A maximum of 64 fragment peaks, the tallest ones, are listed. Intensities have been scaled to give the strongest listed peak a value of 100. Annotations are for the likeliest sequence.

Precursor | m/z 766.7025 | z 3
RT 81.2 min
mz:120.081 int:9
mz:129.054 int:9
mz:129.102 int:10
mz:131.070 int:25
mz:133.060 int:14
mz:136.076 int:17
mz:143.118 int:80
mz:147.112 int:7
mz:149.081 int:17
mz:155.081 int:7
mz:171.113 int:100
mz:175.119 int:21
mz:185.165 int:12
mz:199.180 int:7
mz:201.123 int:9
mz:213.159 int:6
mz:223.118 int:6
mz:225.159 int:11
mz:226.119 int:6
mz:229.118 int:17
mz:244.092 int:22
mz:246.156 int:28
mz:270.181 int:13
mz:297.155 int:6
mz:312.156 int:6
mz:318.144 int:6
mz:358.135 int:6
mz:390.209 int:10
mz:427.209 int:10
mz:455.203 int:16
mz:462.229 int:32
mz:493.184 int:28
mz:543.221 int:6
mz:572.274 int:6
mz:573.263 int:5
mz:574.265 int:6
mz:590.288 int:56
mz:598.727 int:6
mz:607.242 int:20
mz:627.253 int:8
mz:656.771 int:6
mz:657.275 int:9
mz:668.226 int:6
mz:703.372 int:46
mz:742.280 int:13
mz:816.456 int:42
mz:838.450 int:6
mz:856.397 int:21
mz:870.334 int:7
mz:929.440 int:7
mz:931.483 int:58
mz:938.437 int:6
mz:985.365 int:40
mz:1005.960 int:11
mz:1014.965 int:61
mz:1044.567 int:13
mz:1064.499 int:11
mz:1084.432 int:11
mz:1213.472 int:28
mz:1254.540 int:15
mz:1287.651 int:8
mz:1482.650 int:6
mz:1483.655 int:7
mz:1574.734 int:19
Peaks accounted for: 175.119 = y1 +R; 246.156 = y2 +A; 462.229 = y4 +SE; 590.288 = y5 +Q; 703.372 = y6 +L; 816.456 = y7 +L; 931.483 = y8 +D; 1044.567 = y9 +I; 1287.651 = y11 +QD; 1574.734 = y14 +GDD; 856.397 = y15 2+ +H; 1014.965 = y18 2+ +PGY; 1064.499 = y19 2+ +V; 171.113 = b2 +AV; 270.181 = b3 +V; 1254.540 = b12; 1482.650 = b14 +ID; 572.274 = y5-H2O; 573.263 = y5-NH3; 1005.960 = y18-H2O 2+; 143.118 = a2; 155.081 = int. PG; 201.123 = int. DI-CO; 229.118 = int. DI; 244.092 = int. DQ; 318.144 = int. PGY; 455.203 = int. PGYH; 627.253 = int. PGYHGD; 136.076 = imm(Y); 1483.655 = b14 13C
Call: AVVPGYHGDDQDIDLLQSEAR, 0.99
Molecular formula: C98H152N28O36; Theoretical neutral mass: 2297.0924 Da; Mass error: -2.9 ppm; Bonds covered: 13 of 20; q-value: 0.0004; Protein match: Methylcrotonoyl-CoA carboxylase subunit alpha, mitochondrial (AXG93_3437s1140, A0A176W0T2); Location: 204-224; Species: Marchantia polymorpha; Measured neutral mass: 2297.086 Da; Cleavage: one end was not made by the enzyme

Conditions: Derived from Marchantia polymorpha. Proteins were cut into peptides with trypsin. How were the spectra acquired? On Orbitrap Exploris 480, using HCD.